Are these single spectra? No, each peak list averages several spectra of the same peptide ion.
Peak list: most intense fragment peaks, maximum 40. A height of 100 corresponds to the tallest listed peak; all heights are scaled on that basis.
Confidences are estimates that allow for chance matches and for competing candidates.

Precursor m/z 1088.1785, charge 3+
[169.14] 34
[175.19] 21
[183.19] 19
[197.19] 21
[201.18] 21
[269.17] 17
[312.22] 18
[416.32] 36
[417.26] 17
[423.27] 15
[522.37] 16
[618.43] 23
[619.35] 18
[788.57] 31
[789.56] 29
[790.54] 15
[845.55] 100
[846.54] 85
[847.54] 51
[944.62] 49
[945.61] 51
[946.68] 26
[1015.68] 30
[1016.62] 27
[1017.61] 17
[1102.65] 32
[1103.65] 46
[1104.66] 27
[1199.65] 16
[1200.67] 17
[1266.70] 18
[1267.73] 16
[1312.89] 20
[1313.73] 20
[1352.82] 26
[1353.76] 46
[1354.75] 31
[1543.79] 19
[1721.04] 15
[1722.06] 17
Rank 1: EVDPVVYN(+0.98)MLHEDPGNVSYSAVGGLSDQ(+0.98)IR
How sure: low, 50%
Lower-ranked matches: EVDPVVYNMLHEDPGN(+0.98)VSYSAVGGLSDQ(+0.98)IR (low, 40%); other (very low, 10%)
Localization is not certain.
Peaks accounted for (first sequence):
  175.19 y1
  201.18 a2
  423.27 b4-18
  522.37 b5-18
  619.35 y5
  846.54 y8
  847.54 y8+i
  945.61 y9
  946.68 y9+i
  1016.62 y10
  1017.61 y10+i
  1103.65 y11
  1104.66 y11+i
  1266.70 y12
  1267.73 y12+i
  1312.89 y24^2
  1353.76 y13
  1354.75 y13+i
  1721.04 y17
  1722.06 y17+i

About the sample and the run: Species of origin: Zea mays. Fragmentation method: HCD. Fragments were measured at unit resolution, so match them within 0.5 m/z.